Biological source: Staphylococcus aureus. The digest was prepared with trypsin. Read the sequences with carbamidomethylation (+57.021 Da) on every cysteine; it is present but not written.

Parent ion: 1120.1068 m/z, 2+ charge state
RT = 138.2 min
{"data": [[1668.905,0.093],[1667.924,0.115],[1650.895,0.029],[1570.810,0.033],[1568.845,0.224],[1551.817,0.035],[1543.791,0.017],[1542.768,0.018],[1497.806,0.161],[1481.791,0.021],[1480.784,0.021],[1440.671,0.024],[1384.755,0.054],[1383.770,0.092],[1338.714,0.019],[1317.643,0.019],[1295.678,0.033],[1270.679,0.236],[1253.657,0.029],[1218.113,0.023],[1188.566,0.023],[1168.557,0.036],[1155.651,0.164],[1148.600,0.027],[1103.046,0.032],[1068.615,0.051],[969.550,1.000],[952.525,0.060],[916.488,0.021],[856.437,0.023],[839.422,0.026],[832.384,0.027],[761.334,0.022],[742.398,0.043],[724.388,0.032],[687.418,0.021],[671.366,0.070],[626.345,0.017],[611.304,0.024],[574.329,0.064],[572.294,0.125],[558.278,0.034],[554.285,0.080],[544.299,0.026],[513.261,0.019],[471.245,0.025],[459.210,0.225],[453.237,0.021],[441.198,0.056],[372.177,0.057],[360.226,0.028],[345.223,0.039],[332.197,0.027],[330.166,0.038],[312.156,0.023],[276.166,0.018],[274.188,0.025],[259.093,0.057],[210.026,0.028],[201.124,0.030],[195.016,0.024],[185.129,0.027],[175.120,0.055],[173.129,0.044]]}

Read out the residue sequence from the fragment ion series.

The 2+ precursor at m/z 1120.1068 corresponds to a neutral mass of 2238.199 Da.

Start at 19.018 (water plus a proton) and follow the y series from the C-terminus:
y1 175.120: +156.102 = R
y2 274.188: +99.068 = V
y3 345.223: +71.035 = A
y5 574.329: +229.106 = a gap consistent with Q + T
y6 687.418: +113.089 = L/I
y(n) 969.550: +282.132 = residues left unassigned
y(n) 1068.615: +99.065 = V
y(n) 1155.651: +87.036 = S
y(n) 1270.679: +115.028 = D
y(n) 1383.770: +113.091 = L/I
y(n) 1497.806: +114.036 = N
y(n) 1568.845: +71.039 = A
y(n) 1667.924: +99.079 = V
MH+ minus the last y ion: 571.28 = residues left unassigned

The b series is read from the N-terminus and starts from a proton (1.007):
b2 201.124: +200.117 = a gap consistent with L/I + S, or T + V
b3 330.166: +129.042 = E
b4 459.210: +129.044 = E
b5 572.294: +113.084 = L/I
b6 671.366: +99.072 = V
b7 742.398: +71.032 = A
b8 856.437: +114.039 = N

These singly charged ions give only part of the sequence: <gap 200.117>EELVANLDSV<gap 282.132>L<gap 229.106>AVR. L is written for L/I.

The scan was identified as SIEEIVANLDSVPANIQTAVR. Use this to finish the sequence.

SI weighs 200.116, for the gap of 200.117.
PAN weighs 282.133, for the gap of 282.132.
QT weighs 229.106, for the gap of 229.106.
Its calculated mass is 2238.186 Da, and the precursor gives 2238.199.

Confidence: 90%
Fragment ions: 173.129: a2, 175.120: y1, 201.124: b2, 259.093: int. EE, 274.188: y2, 312.156: b3-H2O, 330.166: b3, 345.223: y3, 372.177: int. IEE, 441.198: b4-H2O, 459.210: b4, 471.245: int. EEIV, 544.299: a5, 554.285: b5-H2O, 572.294: b5, 574.329: y5, 671.366: b6, 687.418: y6, 724.388: b7-H2O, 742.398: b7, 839.422: b8-NH3, 856.437: b8, 952.525: y9-NH3, 969.550: y9, 1068.615: y10, 1155.651: y11, 1253.657: y12-NH3, 1270.679: y12, 1383.770: y13, 1480.784: y14-NH3, 1481.791: y14-NH3 M+1, 1497.806: y14, 1551.817: y15-NH3, 1568.845: y15, 1650.895: y16-NH3, 1667.924: y16